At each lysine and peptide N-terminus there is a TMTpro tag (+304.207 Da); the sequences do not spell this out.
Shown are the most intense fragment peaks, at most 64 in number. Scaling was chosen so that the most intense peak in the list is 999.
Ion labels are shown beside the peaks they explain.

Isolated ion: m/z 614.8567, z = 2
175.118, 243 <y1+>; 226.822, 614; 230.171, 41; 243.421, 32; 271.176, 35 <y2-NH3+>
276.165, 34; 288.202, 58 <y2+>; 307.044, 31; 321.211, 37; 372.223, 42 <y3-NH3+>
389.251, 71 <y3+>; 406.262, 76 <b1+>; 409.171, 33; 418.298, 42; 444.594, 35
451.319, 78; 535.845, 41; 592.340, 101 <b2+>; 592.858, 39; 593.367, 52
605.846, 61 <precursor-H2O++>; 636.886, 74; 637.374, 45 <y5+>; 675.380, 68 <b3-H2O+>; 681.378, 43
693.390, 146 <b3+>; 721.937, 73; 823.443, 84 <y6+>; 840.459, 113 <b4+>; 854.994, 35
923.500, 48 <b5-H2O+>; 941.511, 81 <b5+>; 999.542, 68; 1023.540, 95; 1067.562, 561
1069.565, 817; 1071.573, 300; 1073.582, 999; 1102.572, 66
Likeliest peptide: TWTFTLR
Match confidence: near certain
Molecular formula: C52[13C]7H90N12[15N]2O14
Monoisotopic mass: 1227.6936 Da
Share of listed intensity explained: 23%

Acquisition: Peptides were generated by digestion with trypsin. Spectrometer: Orbitrap Fusion Lumos.